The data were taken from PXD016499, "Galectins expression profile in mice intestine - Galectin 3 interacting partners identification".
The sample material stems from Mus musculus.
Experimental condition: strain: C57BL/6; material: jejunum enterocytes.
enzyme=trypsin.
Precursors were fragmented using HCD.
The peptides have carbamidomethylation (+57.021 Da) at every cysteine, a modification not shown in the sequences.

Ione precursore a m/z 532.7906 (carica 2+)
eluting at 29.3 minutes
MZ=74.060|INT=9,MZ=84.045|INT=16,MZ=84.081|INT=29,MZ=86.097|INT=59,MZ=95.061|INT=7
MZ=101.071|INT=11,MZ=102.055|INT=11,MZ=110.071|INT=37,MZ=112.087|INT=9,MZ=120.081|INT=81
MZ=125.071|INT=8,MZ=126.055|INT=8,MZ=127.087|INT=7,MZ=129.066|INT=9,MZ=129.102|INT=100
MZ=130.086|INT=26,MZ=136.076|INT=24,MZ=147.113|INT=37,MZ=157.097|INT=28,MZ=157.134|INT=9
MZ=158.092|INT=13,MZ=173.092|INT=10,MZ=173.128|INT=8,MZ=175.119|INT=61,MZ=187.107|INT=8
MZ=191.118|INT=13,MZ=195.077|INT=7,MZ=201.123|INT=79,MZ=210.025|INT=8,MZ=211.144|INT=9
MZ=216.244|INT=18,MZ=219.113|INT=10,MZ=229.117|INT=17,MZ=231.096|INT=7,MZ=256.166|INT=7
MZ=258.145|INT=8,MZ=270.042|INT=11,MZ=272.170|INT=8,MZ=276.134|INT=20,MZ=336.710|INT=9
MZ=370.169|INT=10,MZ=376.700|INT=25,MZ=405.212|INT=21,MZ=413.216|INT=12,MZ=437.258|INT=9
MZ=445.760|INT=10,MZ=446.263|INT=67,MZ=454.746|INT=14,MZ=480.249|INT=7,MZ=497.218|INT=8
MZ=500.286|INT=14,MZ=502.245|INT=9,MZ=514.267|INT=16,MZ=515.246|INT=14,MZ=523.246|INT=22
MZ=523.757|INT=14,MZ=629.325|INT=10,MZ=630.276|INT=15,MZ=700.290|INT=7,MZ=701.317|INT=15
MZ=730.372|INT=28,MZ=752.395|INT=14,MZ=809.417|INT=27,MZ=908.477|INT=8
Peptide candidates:
1. GVVGPELHEK [confident, 99%]
Formula: C47H77N13O15; Monoisotopic mass: 1063.5662 Da; Share of listed intensity explained: 38%; Bond coverage: 5 of 9; Protein: Plectin (Plec, Q9QXS1); Location: 3560-3569; Species: Mus musculus; Order not fixed by the main ion series: G1-V2, P5-L7, H8-E9
Peak assignments: 84.05 is E-18 immonium; 84.08 is K-17 immonium; 86.10 is L/I immonium; 102.06 is E immonium; 110.07 is H immonium; 129.10 is a2; 130.09 is y1-17; 147.11 is y1; 157.10 is b2; 256.17 is b3; 258.15 is y2-18; 376.70 is y6^2; 405.21 is y7^2; 413.22 is y3; 454.75 is y8^2; 752.40 is y6; 809.42 is y7; 908.48 is y8